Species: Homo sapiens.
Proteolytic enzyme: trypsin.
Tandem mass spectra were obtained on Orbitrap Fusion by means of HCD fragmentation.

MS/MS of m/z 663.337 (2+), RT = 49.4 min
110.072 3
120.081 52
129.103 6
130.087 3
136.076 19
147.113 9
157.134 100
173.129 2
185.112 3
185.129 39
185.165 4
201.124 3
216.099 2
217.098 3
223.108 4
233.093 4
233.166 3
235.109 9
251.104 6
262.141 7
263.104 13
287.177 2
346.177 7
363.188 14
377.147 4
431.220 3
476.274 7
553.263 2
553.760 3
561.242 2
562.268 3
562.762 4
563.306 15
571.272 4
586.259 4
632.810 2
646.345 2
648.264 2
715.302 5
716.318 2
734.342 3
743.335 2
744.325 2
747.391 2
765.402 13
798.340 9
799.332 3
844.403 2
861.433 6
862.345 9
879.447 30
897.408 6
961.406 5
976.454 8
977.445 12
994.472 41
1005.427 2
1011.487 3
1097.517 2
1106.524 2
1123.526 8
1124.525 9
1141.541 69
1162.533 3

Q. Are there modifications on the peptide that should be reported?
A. The answer is no.

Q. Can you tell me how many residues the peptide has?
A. The peptide has 12 residues.

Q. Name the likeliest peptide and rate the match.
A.
  AIFDNTTSLTDK (confidence 0.99)

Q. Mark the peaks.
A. 120.081 Imm-F, 129.103 y1-H2O, 130.087 y1-NH3, 147.113 y1, 157.134 a2, 173.129 SL-CO internal, 185.129 b2, 201.124 SL internal, 216.099 NT internal, 235.109 FD-CO internal, 262.141 y2, 263.104 FD internal, 363.188 y3, 377.147 FDN internal, 431.220 y8-H2O++, 476.274 y4, 562.268 y10-H2O++, 562.762 y10-NH3++, 563.306 y5, 571.272 y10++, 646.345 y6-H2O, 747.391 y7-H2O, 765.402 y7, 861.433 y8-H2O, 879.447 y8, 976.454 y9-H2O, 977.445 y9-NH3, 994.472 y9, 1123.526 y10-H2O, 1124.525 y10-NH3, 1141.541 y10, 1162.533 b11-NH3